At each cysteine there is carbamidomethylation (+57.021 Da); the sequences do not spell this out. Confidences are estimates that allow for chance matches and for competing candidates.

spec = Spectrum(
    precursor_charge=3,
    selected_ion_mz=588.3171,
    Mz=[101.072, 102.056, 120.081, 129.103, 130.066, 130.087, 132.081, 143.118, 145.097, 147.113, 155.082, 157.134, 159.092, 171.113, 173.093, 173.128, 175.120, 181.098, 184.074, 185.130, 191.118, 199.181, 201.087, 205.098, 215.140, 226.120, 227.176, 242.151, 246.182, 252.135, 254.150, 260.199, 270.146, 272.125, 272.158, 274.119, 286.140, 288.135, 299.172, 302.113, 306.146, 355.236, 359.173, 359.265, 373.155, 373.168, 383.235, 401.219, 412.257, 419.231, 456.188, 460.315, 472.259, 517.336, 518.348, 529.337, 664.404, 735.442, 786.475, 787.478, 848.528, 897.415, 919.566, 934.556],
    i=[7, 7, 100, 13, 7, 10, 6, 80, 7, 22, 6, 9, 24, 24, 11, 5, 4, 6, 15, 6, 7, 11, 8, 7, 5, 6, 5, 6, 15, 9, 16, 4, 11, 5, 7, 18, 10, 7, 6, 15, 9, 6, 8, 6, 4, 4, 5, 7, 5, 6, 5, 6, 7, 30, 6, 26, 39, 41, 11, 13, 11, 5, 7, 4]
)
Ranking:
* GIDWATAEALAFGTLVK - high
Mods: none; Chemical formula: C82H127N19O24; Precursor mass error: -0.4 ppm; Share of listed intensity explained: 71%; Bonds covered: 11 of 16; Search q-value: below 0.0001; From protein: 2-oxoglutarate dehydrogenase, mitochondrial (tca-7, Q7SC30); Residues: 816-832; Protein's organism: Neurospora crassa
Peak annotations:
147.113	y1
246.182	y2
359.265	y3
460.315	y4
517.336	y5
664.404	y6
735.442	y7
848.528	y8
919.566	y9
171.113	b2
286.140	b3
129.103	y1-H2O
130.087	y1-NH3
897.415	b9-H2O
143.118	a2
145.097	int(AT-CO)
155.082	int(AT-H2O)
157.134	int(AL-CO)
173.093	int(AT)
185.130	int(AL)
201.087	int(AE)
205.098	int(FG)
215.140	int(TL)
272.125	int(AEA)
274.119	int(DW-CO)
288.135	int(FGT-H2O)
302.113	int(DW)
306.146	int(FGT)
359.173	int(WAT)
419.231	int(FGTL)
102.056	Imm-E
120.081	Imm-F
159.092	Imm-W

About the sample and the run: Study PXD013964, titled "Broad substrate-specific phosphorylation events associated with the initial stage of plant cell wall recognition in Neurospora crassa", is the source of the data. Sample from Neurospora crassa. The sample: strain: FGSC 2489; genotype: wild type; medium: Vogel's salts, pre-grown on 2% sucrose; treatment: D-xylose; dose: 2 mM; time: 2 minute. The proteins were cleaved with trypsin. The instrument in this experiment was Q Exactive.